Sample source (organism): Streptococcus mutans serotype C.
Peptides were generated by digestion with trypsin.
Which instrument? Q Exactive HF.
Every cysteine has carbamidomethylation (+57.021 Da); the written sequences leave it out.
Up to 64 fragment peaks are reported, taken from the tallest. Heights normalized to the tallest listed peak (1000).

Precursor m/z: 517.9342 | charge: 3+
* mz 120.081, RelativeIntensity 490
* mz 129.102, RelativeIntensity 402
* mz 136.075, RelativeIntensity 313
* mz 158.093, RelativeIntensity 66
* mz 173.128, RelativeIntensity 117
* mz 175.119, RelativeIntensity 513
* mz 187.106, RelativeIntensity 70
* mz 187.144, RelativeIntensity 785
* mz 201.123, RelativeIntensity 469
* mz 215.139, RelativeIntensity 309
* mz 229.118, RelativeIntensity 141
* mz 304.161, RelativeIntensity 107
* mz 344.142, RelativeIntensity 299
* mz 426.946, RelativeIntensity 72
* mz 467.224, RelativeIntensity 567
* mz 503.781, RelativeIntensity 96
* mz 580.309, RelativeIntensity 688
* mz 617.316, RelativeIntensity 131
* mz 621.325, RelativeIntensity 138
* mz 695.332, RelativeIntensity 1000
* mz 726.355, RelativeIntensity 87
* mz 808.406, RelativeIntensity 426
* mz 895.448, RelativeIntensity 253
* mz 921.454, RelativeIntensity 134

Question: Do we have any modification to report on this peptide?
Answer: The answer is no.

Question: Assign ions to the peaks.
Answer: {"imm. Y": 136.075, "y_1-NH3+": 158.093, "internal SL-CO": 173.128, "y_1+": 175.119, "internal VS": 187.106, "a_2+": 187.144, "internal SL": 201.123, "b_2+": 215.139, "internal LD": 229.118, "y_2+": 304.161, "internal LDD": 344.142, "y_3+": 467.224, "y_4+": 580.309, "y_5+": 695.332, "y_7+": 895.448}

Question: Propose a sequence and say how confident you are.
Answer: TILDDVSLDIYER
Probability: 99%

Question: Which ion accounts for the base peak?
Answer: m/z 695.332 is due to y_5+, that is, the last 5 residues (DIYER), charge 1+.

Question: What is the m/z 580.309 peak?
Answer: The peak at m/z 580.309 is the ion y_4+, which here means the last 4 residues (IYER), charge 1+.

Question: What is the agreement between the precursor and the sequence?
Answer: The error is -1.3 ppm, given a calculated m/z of 517.9349.